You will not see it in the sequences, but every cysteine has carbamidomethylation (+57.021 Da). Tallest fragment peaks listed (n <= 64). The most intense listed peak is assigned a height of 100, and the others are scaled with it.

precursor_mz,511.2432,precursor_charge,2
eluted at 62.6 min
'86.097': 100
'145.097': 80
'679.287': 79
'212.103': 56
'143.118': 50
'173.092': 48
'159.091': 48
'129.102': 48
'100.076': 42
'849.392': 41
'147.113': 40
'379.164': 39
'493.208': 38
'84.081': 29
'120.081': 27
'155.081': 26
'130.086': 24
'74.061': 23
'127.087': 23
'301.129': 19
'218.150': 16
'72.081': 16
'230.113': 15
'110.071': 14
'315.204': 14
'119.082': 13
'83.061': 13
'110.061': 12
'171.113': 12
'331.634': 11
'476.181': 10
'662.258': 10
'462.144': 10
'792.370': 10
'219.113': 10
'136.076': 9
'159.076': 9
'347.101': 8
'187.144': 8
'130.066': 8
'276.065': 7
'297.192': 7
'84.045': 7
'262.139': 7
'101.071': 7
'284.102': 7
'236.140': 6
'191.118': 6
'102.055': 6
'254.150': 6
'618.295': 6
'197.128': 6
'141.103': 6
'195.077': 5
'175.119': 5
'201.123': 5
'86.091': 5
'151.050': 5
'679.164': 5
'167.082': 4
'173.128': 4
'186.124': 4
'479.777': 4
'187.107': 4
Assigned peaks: y1 +K (147.11) | y2 +A (218.15) | y4 +N[Deamidated]C (493.21) | y5 +W (679.29) | y6 +I (792.37) | y7 +G (849.39) | b2 +AT (173.09) | b3 +G (230.11) | y1-18 (129.10) | y1-17 (130.09) | y2-17 (201.12) | y4-17 (476.18) | y5-17 (662.26) | y5-17^2 (331.63) | b2-18 (155.08) | b3-18 (212.10) | a2 (145.10) | int(GI-28) (143.12) | int(TG) (159.08) | int(GI) (171.11) | int(N[Deamidated]C) (276.07) | int(N[Deamidated]CA) (347.10) | int(WN[Deamidated]C) (462.14) | imm. T (74.06) | imm. K-17 (84.08) | imm. L/I (86.10) | imm. W (159.09)
Candidate: ATGIWN[Deamidated]CAK
How sure: medium, 65%
Other candidates: something unlisted (very low, 35%)

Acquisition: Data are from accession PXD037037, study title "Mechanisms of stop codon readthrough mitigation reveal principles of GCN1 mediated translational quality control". Species in the dataset: Caenorhabditis elegans and Homo sapiens. The digesting enzyme was trypsin. The instrument was Q Exactive HF, and the fragmentation method was HCD.